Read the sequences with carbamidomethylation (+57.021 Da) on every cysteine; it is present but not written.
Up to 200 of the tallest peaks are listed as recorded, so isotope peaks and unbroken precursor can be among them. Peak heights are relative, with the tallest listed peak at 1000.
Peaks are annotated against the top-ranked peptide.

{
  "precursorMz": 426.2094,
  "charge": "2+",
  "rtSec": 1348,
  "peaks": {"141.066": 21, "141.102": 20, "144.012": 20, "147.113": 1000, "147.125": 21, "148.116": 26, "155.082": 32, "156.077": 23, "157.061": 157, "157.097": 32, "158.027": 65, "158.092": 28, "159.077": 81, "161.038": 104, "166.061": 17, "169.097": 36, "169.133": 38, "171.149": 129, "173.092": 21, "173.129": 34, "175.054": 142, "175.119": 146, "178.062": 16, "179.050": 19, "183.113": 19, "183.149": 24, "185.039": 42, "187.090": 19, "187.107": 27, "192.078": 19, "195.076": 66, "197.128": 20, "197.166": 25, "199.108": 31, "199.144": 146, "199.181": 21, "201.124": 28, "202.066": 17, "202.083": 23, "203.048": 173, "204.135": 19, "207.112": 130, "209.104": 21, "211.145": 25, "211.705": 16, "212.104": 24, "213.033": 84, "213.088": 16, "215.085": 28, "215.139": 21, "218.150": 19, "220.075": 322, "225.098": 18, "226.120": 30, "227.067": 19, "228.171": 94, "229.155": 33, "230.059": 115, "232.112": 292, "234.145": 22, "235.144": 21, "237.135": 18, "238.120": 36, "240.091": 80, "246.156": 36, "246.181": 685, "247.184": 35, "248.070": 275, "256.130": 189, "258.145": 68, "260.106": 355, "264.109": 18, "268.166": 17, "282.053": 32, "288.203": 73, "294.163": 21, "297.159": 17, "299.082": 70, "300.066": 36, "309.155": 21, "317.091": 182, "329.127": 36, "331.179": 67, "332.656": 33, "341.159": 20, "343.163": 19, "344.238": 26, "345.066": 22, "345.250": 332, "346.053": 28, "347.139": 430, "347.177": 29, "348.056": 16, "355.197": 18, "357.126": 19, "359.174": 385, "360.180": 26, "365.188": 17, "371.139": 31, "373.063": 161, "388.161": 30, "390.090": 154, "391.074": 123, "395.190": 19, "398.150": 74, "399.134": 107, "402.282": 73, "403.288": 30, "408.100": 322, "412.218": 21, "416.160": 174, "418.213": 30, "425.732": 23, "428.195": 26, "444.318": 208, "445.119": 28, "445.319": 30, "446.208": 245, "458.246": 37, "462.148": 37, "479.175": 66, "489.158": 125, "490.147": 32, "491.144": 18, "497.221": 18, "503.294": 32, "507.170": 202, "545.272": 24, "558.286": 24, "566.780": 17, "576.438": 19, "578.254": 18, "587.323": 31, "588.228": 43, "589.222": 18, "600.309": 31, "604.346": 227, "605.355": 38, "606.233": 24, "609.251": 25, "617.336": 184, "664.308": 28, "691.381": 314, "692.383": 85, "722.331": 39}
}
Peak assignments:
y_1+: 147.11
y_1+ 13C: 148.12
int(VV-CO): 171.15
int(VV): 199.14
a_2+: 220.08
y_2-H2O+: 228.17
y_2-NH3+: 229.16
b_2-H2O+: 230.06
int(CV-CO): 232.11
y_2+: 246.18
y_2+ 13C: 247.18
b_2+: 248.07
int(CV): 260.11
y_5-NH3++: 294.16
int(SCV-H2O): 329.13
y_3+: 345.25
int(SCV): 347.14
int(CVV): 359.17
int(CVV) 13C: 360.18
b_3-H2O+: 390.09
b_3+: 408.10
y_4+: 444.32
y_4+ 13C: 445.32
int(SCVV): 446.21
int(CVVV): 458.25
a_4+: 479.18
b_4-H2O+: 489.16
b_4+: 507.17
y_5-NH3+: 587.32
b_5-H2O+: 588.23
y_5+: 604.35
y_5+ 13C: 605.36
b_5+: 606.23
y_6+: 691.38
y_6+ 13C: 692.38
Potential peptides:
1) CSCVVVK, 0.99
Mods: only the fixed ones | Calculated monoisotopic mass: 850.4041 Da | Share of listed intensity explained: 59% | Backbone bonds with an ion: 6 of 6 | Protein: 40S ribosomal protein S12 (RPS12, A0A3Q2I8Q1) | Location: 140-146 | Taxon: Equus caballus | Precursor neutral mass: 850.404 Da

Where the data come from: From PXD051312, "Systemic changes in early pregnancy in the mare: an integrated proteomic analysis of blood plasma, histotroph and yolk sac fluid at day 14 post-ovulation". Sample source (organism): Equus caballus. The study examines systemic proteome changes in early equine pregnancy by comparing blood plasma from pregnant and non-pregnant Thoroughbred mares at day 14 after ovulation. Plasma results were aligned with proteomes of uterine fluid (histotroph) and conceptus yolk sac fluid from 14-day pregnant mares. For digestion, trypsin was used. Peptides were fragmented with HCD.